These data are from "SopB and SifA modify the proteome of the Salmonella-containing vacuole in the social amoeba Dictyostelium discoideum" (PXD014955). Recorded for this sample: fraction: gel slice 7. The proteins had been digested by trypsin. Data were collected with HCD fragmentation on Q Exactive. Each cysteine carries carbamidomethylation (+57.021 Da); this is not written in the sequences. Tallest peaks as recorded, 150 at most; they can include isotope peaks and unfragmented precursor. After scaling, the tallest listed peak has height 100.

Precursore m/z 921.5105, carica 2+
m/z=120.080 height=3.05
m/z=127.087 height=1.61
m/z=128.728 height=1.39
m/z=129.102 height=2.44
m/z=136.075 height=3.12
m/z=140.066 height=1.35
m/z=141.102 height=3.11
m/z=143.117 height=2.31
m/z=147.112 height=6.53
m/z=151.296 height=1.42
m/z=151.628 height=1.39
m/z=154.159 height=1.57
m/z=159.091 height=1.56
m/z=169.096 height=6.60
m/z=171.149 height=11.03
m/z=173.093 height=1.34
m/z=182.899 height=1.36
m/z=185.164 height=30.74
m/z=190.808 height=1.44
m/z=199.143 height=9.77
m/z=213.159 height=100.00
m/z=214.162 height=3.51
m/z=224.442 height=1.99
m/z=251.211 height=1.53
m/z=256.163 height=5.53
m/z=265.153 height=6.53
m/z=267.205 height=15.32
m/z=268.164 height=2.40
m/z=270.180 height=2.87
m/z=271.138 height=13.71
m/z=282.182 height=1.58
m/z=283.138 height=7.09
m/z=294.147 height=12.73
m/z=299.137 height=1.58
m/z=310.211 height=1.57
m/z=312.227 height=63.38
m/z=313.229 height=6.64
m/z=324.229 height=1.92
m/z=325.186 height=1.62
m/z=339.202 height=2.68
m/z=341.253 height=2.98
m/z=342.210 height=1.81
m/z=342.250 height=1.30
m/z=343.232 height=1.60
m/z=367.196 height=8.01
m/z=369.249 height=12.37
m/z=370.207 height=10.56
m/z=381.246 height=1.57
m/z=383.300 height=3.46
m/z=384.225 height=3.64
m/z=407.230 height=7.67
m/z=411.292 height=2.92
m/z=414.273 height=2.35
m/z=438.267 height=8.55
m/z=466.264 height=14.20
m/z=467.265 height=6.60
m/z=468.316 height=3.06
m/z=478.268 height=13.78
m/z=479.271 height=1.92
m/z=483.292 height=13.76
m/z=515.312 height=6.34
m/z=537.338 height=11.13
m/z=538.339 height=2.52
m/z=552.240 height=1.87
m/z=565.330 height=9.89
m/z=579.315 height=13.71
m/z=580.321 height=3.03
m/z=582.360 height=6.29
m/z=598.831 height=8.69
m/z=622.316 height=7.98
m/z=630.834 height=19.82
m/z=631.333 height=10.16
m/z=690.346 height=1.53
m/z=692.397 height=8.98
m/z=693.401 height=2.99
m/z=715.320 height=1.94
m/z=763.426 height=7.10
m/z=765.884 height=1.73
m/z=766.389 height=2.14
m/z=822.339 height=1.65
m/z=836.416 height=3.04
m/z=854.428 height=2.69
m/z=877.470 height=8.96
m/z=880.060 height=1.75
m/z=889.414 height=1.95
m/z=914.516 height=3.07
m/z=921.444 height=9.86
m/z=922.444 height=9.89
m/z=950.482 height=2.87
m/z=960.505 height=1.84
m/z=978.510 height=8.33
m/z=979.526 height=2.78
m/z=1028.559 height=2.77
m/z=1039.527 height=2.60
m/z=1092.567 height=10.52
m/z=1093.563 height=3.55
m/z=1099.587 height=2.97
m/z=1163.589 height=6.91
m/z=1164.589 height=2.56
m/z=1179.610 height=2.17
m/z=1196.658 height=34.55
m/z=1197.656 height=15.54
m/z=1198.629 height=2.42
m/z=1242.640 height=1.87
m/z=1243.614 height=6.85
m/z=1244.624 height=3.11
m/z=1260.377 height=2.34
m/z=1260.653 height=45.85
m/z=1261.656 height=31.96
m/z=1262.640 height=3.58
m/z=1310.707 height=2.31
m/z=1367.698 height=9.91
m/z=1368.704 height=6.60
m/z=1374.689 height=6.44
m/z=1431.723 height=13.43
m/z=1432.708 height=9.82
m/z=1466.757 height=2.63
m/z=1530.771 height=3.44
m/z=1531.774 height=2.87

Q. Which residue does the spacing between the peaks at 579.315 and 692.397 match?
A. The interval measures 113.082 and matches leucine or isoleucine (L/I), residue mass 113.084.

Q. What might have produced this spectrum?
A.
1. VLVVGNPANTNALTALM[Oxidation]K, 0.99

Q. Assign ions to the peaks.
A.
- 129.102: y1-H2O
- 141.102: PA-CO internal
- 147.112: y1
- 169.096: PA internal
- 171.149: VV-CO internal
- 173.093: TA internal
- 185.164: a2
- 199.143: VV internal
- 213.159: b2
- 214.162: b2 iso1
- 256.163: VVG internal
- 271.138: VGN internal
- 283.138: NPA internal
- 294.147: y2
- 312.227: b3
- 313.229: b3 iso1
- 343.232: y3-CH4SO
- 369.249: LVVG internal
- 370.207: VVGN internal
- 383.300: a4
- 407.230: y3
- 411.292: b4
- 468.316: b5
- 478.268: y4
- 479.271: y4 iso1
- 565.330: b6-NH3
- 579.315: y5
- 580.321: y5 iso1
- 582.360: b6
- 598.831: y12-CH4SO++
- 622.316: y12-NH3++
- 630.834: y12++
- 631.333: y12++ iso1
- 692.397: y6
- 693.401: y6 iso1
- 763.426: y7
- 877.470: y8
- 960.505: y9-H2O
- 1092.567: y10
- 1093.563: y10 iso1
- 1163.589: y11
- 1164.589: y11 iso1
- 1196.658: y12-CH4SO
- 1197.656: y12-CH4SO iso1
- 1242.640: y12-H2O
- 1243.614: y12-NH3
- 1244.624: y12-NH3 iso1
- 1260.653: y12
- 1261.656: y12 iso1
- 1310.707: y13-CH4SO
- 1374.689: y13
- 1431.723: y14
- 1530.771: y15
- 1531.774: y15 iso1

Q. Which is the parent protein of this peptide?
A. Probable malate dehydrogenase 1 (mdhA, Q54GE6, Dictyostelium discoideum), residues 183 to 200.

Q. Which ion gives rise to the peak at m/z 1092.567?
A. m/z 1092.567 is labelled y10, which refers to the last 10 residues (NTNALTALMK), charge 1+.

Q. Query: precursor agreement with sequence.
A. Referenced to the computed m/z of 921.5113, the error is -0.9 ppm.